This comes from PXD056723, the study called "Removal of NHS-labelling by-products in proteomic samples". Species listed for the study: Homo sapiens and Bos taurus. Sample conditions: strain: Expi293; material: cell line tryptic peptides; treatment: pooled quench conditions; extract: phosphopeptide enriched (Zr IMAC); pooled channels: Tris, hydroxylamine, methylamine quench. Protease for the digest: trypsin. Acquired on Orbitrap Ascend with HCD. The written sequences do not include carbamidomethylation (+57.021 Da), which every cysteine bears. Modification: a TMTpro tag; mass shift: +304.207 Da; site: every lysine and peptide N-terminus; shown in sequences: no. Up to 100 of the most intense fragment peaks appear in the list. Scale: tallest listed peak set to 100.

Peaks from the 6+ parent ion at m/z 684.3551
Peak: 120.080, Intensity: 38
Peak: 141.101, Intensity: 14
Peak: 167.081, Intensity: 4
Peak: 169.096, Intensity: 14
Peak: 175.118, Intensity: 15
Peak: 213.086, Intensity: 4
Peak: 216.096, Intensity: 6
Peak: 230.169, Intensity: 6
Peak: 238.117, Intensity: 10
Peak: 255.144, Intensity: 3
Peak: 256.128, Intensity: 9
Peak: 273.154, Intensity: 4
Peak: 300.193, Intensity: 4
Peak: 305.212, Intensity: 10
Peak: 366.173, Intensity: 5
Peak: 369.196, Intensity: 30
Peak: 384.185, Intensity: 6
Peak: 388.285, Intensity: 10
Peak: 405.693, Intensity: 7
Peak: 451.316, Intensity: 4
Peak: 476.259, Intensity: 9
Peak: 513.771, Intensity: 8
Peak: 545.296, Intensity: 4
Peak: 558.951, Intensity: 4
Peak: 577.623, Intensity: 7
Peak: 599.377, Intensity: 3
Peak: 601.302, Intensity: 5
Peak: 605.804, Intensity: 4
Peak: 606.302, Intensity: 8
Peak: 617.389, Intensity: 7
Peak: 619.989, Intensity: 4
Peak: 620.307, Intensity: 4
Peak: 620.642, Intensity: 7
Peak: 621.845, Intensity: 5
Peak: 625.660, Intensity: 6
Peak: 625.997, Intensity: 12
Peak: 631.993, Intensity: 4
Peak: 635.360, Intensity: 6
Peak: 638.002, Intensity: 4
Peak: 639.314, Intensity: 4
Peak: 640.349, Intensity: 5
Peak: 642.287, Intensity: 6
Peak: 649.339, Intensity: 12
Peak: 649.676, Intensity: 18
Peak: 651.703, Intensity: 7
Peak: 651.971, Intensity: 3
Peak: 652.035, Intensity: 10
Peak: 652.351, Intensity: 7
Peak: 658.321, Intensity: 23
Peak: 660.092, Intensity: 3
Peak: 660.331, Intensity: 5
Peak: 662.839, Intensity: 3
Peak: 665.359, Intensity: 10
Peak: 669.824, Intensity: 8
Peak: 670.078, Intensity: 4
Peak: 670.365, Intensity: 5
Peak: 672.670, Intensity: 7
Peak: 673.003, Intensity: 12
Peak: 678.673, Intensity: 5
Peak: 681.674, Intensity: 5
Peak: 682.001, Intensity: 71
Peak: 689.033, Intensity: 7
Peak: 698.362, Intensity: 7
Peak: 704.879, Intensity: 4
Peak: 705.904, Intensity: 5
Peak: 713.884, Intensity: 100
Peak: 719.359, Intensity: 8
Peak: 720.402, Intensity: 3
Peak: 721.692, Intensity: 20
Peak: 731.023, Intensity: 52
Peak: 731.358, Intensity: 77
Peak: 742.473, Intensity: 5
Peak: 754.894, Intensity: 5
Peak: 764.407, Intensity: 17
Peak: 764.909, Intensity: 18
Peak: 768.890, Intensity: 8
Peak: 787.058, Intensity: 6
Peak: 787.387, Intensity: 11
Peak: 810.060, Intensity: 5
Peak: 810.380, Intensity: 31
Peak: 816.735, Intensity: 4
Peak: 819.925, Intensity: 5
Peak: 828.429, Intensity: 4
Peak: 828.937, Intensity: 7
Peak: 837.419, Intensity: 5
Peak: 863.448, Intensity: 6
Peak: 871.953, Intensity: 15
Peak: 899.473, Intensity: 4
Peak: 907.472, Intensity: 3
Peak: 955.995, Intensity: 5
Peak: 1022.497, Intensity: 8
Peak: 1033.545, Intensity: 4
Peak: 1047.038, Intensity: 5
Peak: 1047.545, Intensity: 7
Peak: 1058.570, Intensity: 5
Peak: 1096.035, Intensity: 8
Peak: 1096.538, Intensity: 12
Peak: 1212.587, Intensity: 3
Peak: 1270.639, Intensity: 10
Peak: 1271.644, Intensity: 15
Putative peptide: RRS[Phospho]LEPAENVHGAGGGAFPASQTPSKPASADGHR (probable)
Modified residues: phosphorylation on S3 | Calculated mass: 4100.0587 Da | Matched intensity: 70% | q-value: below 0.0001 | Protein match: Proto-oncogene tyrosine-protein kinase Src (SRC, P12931) | Residues: 15-48 | Protein's organism: Homo sapiens | Stretches of unproven order: R1-E5, P6-N9, P27-A28, S29-D31, G32-H33
Assignments:
- y1, 175.118
- y3, 369.196
- y6, 642.287
- y8, 810.380
- y8^2, 405.693
- y9^2, 621.845
- y10^2, 665.359
- y11^2, 713.884
- y11^3, 476.259
- y12^2, 764.407
- y13^2, 828.429
- y14^2, 871.953
- y15^2, 907.472
- y16^2, 955.995
- b5^2, 513.771
- b9^2, 719.359
- b10^2, 768.890
- b11^2, 837.419
- b12^3, 577.623
- b13^3, 601.302
- b14^3, 620.307
- b15^3, 639.314
- b16^3, 658.321
- b17^2, 1022.497
- b17^3, 682.001
- b18^2, 1096.035
- b18^3, 731.023
- b20^3, 787.058
- y11-H2O^2, 704.879
- y13-NH3^2, 819.925
- b9-H3PO4^2, 670.365
- b18-H3PO4^2, 1047.038
- int(PA-CO), 141.101
- int(PA), 169.096
- int(SQ), 216.096
- int(PAS-H2O), 238.117
- int(PAS), 256.128
- int(PASQ), 384.185
- int(PSK-H2O), 599.377
- int(PSK), 617.389
- imm. F, 120.080
- cleaved tag, 305.212
- b14^3 M+1, 620.642
- b18^3 M+1, 731.358
- y12^2 M+1, 764.909
- b20^3 M+1, 787.387
- y13^2 M+1, 828.937
- b18-H3PO4^2 M+1, 1047.545
- b18^2 M+1, 1096.538